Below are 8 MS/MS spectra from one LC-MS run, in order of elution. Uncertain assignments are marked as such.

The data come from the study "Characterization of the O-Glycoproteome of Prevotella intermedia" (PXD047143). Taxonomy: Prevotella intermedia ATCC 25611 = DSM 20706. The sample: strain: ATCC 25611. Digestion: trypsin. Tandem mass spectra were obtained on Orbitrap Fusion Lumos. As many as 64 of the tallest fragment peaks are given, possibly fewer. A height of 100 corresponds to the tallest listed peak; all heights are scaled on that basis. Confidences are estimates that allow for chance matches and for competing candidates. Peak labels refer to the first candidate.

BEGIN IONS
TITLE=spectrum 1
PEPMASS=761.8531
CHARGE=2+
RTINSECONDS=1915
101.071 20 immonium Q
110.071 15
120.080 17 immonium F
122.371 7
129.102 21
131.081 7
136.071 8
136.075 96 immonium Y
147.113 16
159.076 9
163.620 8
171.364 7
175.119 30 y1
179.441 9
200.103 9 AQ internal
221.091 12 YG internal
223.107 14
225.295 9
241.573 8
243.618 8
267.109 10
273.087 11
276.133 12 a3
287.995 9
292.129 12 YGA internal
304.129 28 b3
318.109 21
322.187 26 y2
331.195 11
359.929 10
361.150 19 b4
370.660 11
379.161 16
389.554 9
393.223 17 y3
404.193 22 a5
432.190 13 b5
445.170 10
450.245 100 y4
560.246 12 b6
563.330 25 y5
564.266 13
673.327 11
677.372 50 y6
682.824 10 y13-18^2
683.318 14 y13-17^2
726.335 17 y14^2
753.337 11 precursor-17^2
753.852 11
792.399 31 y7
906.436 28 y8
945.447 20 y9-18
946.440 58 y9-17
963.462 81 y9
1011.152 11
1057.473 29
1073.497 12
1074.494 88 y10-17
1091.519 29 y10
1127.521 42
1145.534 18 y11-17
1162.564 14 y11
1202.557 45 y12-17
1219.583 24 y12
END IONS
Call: AS[Dehydrated]YGAQGNDNIGAFR
How sure: medium, 65%

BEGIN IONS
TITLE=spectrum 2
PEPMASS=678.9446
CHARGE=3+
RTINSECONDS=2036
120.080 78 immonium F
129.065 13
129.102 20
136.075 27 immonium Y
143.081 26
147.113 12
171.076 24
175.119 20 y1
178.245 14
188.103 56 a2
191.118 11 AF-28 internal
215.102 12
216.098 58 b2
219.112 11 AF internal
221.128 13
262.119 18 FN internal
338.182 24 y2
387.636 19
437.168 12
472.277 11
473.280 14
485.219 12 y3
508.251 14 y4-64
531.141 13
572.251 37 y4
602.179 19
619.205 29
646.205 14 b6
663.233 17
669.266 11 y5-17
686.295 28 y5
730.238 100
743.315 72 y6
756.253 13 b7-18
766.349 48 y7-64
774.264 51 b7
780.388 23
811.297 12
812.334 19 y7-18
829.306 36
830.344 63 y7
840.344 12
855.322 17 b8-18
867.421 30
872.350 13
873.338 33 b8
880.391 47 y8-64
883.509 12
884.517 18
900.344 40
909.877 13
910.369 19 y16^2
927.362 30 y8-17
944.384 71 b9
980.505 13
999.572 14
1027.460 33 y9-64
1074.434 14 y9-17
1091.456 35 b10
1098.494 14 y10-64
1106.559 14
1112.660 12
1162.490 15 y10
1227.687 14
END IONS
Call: NTGYDAQVAFNSGNSM[Oxidation]YR with an aluminium ion in place of three protons (+23.958 Da) (unlocalised)
How sure: fairly high, 90%

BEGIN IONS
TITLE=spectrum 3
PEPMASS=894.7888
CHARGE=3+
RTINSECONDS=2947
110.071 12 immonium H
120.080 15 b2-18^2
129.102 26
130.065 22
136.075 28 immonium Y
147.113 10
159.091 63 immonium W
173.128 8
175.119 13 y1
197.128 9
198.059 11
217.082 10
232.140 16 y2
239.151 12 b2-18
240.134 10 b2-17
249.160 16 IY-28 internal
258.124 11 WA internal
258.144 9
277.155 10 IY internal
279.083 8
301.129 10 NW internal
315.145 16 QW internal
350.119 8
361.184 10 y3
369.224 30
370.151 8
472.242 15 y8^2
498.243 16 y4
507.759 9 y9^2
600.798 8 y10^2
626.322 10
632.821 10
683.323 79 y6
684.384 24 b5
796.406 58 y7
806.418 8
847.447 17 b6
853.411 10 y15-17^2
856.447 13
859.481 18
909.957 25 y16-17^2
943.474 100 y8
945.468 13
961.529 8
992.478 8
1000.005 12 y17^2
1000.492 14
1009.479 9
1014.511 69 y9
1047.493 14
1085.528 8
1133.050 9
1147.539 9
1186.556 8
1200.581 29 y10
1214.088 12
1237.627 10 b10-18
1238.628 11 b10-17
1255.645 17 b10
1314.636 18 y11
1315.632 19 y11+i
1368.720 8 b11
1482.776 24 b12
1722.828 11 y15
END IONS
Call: KQWQIYIE[Dehydrated]PSINWAFLGQHEGR
How sure: medium, 75%
Other contenders: KQWQIYIEPS[Dehydrated]INWAFLGQHEGR - very low, 10%
Too few site-determining ions to place the modification firmly.

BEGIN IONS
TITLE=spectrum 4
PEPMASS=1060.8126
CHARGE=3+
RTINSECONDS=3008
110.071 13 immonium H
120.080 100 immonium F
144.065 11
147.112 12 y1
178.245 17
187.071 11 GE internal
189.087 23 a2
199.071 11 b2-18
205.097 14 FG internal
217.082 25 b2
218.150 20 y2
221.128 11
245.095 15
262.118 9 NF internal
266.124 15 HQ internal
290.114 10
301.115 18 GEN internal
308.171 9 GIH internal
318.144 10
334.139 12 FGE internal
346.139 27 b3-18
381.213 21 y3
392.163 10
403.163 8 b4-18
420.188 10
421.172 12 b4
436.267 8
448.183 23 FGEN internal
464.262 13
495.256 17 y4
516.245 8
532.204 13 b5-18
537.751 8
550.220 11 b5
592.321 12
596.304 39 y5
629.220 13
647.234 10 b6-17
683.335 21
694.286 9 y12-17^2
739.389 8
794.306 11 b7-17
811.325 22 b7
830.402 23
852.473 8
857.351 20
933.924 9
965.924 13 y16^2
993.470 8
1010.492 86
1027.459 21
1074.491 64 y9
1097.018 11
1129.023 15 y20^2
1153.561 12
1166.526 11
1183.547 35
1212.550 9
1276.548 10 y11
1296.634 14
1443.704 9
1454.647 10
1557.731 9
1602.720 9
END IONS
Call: DTFGENFIGVGIHQFNQSDPMFCTNYAK
How sure: fairly high, 90%
Mods: none; Precursor mass error: +1.3 ppm; Cleavages seen: 13 of 27; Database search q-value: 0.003; Order taken from the database: D1-T2, F3-G4, N6-F7, G9-I12, H13-Q17, S18-D19, P20-C23

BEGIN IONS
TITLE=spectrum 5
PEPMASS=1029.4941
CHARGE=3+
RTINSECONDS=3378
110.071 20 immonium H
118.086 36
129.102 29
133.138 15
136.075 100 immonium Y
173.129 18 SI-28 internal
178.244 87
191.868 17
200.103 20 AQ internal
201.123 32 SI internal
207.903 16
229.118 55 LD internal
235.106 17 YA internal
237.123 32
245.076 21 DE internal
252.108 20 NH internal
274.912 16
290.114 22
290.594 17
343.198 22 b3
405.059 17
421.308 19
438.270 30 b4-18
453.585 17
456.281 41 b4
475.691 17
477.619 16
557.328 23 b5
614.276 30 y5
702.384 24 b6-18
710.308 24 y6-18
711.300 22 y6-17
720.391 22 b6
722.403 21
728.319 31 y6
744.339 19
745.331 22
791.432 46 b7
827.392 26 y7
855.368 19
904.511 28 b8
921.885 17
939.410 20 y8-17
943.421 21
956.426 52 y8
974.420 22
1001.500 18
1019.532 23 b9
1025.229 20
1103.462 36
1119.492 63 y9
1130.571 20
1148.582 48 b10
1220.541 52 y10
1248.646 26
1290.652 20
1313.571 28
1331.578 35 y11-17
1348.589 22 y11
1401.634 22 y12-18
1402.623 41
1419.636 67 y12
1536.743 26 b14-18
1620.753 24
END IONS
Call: VDKLTYALDEVGYSIAQTYEVNHTE[Methyl]E[Methyl]A
How sure: low, 40%

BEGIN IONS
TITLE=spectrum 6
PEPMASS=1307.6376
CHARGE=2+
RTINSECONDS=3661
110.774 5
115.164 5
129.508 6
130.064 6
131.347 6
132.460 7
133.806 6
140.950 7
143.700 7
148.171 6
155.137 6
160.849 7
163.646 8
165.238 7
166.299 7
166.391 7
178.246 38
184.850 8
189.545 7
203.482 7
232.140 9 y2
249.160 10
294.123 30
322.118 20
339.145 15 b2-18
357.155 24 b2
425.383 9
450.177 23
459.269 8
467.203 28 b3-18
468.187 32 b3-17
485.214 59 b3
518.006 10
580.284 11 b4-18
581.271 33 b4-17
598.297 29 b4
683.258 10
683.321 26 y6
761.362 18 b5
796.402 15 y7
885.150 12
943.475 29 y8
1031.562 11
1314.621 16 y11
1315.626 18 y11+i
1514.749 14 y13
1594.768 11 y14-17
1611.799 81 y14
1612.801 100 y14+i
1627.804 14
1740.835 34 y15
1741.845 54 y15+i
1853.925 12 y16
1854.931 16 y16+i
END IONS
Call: [Acetyl]-QWQIYIEPSINWAFLGQHEGR
How sure: medium, 65%

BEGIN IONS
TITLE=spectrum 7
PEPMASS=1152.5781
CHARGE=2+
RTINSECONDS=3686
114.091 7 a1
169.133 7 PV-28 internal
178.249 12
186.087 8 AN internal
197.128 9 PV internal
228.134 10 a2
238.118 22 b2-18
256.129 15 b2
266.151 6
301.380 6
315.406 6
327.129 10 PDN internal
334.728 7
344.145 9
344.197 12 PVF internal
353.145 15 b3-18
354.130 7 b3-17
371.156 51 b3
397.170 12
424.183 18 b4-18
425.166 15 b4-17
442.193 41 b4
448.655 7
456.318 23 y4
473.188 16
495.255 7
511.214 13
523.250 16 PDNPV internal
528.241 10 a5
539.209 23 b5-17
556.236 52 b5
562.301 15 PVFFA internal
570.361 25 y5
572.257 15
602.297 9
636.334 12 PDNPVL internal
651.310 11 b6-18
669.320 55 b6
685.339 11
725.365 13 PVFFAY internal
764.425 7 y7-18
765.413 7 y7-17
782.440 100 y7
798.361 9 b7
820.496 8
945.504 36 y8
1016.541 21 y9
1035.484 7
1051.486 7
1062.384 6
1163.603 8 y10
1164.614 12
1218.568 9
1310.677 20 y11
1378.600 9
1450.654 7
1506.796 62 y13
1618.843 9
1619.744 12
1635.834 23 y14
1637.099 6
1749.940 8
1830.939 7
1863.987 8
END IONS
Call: [Acetyl]-VNDANIEPVFFAYPDNPVLK
How sure: medium, 80%

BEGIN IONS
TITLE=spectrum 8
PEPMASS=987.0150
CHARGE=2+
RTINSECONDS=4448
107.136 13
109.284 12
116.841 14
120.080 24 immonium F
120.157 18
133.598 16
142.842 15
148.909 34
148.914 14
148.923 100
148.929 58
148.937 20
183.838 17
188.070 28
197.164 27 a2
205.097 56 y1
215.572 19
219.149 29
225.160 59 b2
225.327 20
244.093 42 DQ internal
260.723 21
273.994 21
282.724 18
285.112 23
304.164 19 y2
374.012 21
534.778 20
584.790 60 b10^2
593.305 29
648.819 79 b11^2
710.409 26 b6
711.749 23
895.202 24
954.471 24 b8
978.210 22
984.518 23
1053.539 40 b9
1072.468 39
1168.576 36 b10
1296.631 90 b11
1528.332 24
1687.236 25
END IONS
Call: [Delta:H(2)C(2)]-VVIKDEEDVDQILFVW
How sure: fairly high, 85%
Mods: an acetaldehyde adduct on the N-terminus; Precursor mass error: -2.0 ppm; Cleavages seen: 8 of 15; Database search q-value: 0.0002; Order taken from the database: V1-V2, I3-E6, E7-D8, I12-F14